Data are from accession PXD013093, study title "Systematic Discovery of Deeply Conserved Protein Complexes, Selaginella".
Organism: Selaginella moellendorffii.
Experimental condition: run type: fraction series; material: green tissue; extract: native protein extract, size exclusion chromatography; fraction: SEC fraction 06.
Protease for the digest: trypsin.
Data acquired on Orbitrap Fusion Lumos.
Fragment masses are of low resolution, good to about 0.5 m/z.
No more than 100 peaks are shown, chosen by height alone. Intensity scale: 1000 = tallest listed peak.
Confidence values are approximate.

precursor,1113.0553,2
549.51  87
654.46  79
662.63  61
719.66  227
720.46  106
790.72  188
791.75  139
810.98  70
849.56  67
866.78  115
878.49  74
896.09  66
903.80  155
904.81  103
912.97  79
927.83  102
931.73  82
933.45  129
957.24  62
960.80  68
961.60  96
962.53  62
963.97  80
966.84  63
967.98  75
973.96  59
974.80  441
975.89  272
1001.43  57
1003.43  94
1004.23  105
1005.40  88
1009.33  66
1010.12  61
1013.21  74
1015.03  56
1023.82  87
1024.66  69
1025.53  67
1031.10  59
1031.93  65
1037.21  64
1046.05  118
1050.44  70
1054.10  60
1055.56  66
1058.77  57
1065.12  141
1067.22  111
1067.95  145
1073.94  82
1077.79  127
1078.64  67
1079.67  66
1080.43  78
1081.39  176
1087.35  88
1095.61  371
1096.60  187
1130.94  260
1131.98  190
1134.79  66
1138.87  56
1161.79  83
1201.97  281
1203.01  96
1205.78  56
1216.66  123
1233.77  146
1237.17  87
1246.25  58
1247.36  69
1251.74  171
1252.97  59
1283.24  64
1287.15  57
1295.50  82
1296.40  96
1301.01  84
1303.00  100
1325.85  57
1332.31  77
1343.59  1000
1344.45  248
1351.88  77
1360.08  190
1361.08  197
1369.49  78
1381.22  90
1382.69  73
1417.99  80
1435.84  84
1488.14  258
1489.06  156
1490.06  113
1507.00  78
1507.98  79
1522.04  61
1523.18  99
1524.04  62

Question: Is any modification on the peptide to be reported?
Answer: Yes, record oxidation on M1.

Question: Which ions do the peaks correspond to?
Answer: y5 = 549.51, y6 +L = 662.63, y7 +G = 719.66, y8 +A = 790.72, y9 +L = 903.80, y10 +A = 974.80, y11 +V = 1073.94, y12 +G = 1130.94, y13 +A = 1201.97, y14 +T = 1303.00, y15 +G = 1360.08, y16 +Q = 1488.14, b9 = 1024.66, b10 +A = 1095.61, b12 +GV = 1251.74, b14 +AL = 1435.84, b15 +A = 1507.00, b7-NH3 = 849.56, b11-H2O = 1134.79, b12-H2O = 1233.77, y9 iso1 = 904.81, y10 iso1 = 975.89, b10 iso1 = 1096.60, y12 iso1 = 1131.98, y13 iso1 = 1203.01, y15 iso1 = 1361.08, y16 iso1 = 1489.06, b15 iso1 = 1507.98

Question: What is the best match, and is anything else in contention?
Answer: M(ox)FNDDVQGTAGVALAGLFGAVR, 0.99

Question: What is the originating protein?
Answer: Malic enzyme (SELMODRAFT_176472, D8S353), residues 306 to 327 (other genes whose proteins hold it: 1).

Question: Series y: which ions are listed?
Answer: y5, y6, y7, y8, y9, y10, y11, y12, y13, y14, y15 and y16.